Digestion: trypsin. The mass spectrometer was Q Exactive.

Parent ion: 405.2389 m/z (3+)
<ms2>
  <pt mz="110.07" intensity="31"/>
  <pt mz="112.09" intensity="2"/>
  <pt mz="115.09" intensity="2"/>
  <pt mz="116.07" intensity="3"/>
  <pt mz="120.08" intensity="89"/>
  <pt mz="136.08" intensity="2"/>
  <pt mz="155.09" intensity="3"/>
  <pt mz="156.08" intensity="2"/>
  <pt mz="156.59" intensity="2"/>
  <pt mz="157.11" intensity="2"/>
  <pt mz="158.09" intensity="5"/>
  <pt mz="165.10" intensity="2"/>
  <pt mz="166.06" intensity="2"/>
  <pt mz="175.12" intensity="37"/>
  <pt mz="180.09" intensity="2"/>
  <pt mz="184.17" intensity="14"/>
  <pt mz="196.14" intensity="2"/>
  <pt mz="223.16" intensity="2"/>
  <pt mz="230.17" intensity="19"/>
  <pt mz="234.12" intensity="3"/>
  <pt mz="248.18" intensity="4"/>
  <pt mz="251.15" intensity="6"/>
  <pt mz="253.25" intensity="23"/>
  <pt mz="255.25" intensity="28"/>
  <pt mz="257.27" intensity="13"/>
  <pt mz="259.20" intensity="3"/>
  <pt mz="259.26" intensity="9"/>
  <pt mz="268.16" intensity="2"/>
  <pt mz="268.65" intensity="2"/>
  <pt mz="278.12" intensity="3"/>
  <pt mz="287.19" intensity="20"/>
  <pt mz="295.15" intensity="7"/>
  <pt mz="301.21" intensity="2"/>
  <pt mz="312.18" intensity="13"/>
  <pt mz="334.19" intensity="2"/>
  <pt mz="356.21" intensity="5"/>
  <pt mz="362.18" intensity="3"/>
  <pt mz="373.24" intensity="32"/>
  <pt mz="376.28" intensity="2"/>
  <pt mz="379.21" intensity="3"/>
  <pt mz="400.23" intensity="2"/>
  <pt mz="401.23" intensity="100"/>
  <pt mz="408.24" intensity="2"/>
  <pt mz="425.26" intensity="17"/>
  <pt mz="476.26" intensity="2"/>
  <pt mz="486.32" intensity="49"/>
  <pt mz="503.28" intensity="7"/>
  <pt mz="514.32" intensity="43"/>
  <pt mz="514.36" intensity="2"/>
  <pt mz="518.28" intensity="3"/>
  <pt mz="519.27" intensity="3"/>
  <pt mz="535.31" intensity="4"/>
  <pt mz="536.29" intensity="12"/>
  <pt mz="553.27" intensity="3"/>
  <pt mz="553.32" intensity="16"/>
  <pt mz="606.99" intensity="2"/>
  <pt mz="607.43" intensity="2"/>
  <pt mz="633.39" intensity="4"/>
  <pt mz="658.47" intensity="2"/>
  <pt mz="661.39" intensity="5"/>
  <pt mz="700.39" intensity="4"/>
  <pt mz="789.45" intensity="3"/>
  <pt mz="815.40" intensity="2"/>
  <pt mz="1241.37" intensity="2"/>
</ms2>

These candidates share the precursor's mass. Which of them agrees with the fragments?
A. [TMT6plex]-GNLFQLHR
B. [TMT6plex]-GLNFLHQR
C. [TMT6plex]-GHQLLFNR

A, [TMT6plex]-GNLFQLHR. Compare the matched b and y ions: 11 for A, 6 for B and 2 for C.

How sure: 99%
Peak annotations: imm H = 110.07 | imm R-NH3 = 112.09 | imm F = 120.08 | y2^2+ = 156.59 | y1-H2O = 157.11 | y1-NH3 = 158.09 | y1 = 175.12 | LH-CO internal = 223.16 | intact tag = 230.17 | LH internal = 251.15 | a1 = 259.20 | y4-NH3^2+ = 268.65 | b1 = 287.19 | y2-NH3 = 295.15 | y2 = 312.18 | a2 = 373.24 | QLH internal = 379.21 | b2 = 401.23 | y3-NH3 = 408.24 | y3 = 425.26 | a3 = 486.32 | b3 = 514.32 | y4-H2O = 535.31 | y4-NH3 = 536.29 | y4 = 553.32 | a4 = 633.39 | b4 = 661.39 | y5 = 700.39 | b5 = 789.45